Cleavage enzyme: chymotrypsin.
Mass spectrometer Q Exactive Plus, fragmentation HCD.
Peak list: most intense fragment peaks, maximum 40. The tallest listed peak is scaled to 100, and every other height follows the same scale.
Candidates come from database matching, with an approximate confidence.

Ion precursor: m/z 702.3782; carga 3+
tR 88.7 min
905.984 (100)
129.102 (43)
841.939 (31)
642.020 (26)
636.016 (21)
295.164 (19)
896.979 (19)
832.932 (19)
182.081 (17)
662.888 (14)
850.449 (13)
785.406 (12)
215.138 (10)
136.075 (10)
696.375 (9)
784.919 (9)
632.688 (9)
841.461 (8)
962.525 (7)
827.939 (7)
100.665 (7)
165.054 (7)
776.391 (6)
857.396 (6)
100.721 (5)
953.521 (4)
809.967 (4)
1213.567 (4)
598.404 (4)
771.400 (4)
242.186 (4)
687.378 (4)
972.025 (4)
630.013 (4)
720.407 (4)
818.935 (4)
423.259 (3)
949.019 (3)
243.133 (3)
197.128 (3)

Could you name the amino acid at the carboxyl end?
The residue is tyrosine (Y).

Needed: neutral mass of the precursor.
Evaluating 3 × (m/z − 1.00728) gives 2104.113 Da.

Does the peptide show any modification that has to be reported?
No reportable modification.

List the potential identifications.
  ELEDVRDIQDRSIIKIY: 0.99

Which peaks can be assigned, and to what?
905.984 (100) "b15++"
129.102 (43) "unassigned"
841.939 (31) "b14++"
642.020 (26) "unassigned"
636.016 (21) "unassigned"
295.164 (19) "y2"
896.979 (19) "b15-H2O++"
832.932 (19) "b14-H2O++"
182.081 (17) "y1"
662.888 (14) "unassigned"
850.449 (13) "unassigned"
785.406 (12) "unassigned"
215.138 (10) "a2"
136.075 (10) "Imm-Y"
696.375 (9) "p-H2O+++"
784.919 (9) "unassigned"
632.688 (9) "unassigned"
841.461 (8) "unassigned"
962.525 (7) "b16++"
827.939 (7) "unassigned"
100.665 (7) "unassigned"
165.054 (7) "unassigned"
776.391 (6) "b13-H2O++"
857.396 (6) "b7"
100.721 (5) "unassigned"
953.521 (4) "b16-H2O++"
809.967 (4) "y13++"
1213.567 (4) "b10"
598.404 (4) "unassigned"
771.400 (4) "unassigned"
242.186 (4) "internal IK"
687.378 (4) "unassigned"
972.025 (4) "unassigned"
630.013 (4) "unassigned"
720.407 (4) "unassigned"
818.935 (4) "unassigned"
423.259 (3) "y3"
949.019 (3) "unassigned"
243.133 (3) "b2"
197.128 (3) "unassigned"

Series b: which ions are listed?
b2, b7, b10, b14, b15 and b16.